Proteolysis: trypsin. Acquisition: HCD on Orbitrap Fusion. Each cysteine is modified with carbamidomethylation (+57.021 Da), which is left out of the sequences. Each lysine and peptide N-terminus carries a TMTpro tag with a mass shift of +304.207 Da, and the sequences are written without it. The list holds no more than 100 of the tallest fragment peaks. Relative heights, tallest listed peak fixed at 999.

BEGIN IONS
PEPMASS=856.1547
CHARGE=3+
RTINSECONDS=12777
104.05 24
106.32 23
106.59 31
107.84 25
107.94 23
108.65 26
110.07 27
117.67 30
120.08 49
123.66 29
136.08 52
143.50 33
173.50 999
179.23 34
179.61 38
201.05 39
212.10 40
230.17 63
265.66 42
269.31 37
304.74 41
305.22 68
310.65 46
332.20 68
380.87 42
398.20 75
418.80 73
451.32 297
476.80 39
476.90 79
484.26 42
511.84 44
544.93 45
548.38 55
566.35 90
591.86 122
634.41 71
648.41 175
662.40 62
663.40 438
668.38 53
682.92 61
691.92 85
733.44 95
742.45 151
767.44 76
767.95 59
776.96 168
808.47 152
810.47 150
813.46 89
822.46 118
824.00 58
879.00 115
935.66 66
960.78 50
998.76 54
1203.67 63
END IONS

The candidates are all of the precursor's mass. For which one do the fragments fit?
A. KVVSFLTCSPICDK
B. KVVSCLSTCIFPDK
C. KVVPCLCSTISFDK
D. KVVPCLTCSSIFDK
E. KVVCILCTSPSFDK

Option B: KVVSCLSTCIFPDK. Match counts for b and y ions: 5 for A, 14 for B, 6 for C, 4 for D and 4 for E.

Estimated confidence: very strong, 99%
Fragment matches: imm. F at 120.08, whole tag at 305.22, y3++ at 332.20, b2++ at 418.80, y1+ at 451.32, b4++ at 511.84, y2+ at 566.35, b5++ at 591.86, b6++ at 648.41, y3+ at 663.40, b7-H2O++ at 682.92, b7++ at 691.92, b8-H2O++ at 733.44, b8++ at 742.45, y4+ at 810.47, b9-H2O++ at 813.46, b9++ at 822.46, b10++ at 879.00, b3+ at 935.66